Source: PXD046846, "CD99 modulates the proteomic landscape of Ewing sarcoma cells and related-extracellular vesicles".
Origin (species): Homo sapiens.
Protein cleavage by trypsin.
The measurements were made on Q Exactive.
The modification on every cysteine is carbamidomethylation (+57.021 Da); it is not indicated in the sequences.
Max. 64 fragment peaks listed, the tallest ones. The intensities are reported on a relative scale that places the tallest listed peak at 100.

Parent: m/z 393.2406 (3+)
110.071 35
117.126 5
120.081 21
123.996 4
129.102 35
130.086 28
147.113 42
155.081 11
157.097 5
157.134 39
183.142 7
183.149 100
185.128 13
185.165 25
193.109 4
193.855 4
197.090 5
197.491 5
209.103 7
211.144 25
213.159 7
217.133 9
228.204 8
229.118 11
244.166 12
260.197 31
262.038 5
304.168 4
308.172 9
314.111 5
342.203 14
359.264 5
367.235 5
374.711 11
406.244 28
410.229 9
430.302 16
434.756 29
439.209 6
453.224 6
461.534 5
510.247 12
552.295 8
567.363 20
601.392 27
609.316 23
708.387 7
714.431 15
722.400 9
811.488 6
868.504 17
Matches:
#1 PIVGPFHAVLK 0.99
Modifications: none; Theoretical neutral mass: 1176.7019 Da; Share of listed intensity explained: 70%; Cleavages seen: 9 of 10; Neutral mass: 1176.700 Da; Order not fixed by the main ion series: P1-I2
Peaks accounted for: 110.071 -> immonium H, 120.081 -> immonium F, 129.102 -> y1-18, 130.086 -> y1-17, 147.113 -> y1, 155.081 -> int(GP), 157.097 -> int(VG), 183.149 -> a2, 185.165 -> int(IV-28), 209.103 -> int(HA), 211.144 -> b2, 213.159 -> int(IV), 260.197 -> y2, 308.172 -> int(HAV), 359.264 -> y3, 367.235 -> b4, 374.711 -> b7^2+, 406.244 -> y7^2+, 410.229 -> b8^2+, 430.302 -> y4, 434.756 -> y8^2+, 439.209 -> int(GPFH), 453.224 -> int(PFHA), 552.295 -> int(PFHAV), 567.363 -> y5, 714.431 -> y6, 811.488 -> y7, 868.504 -> y8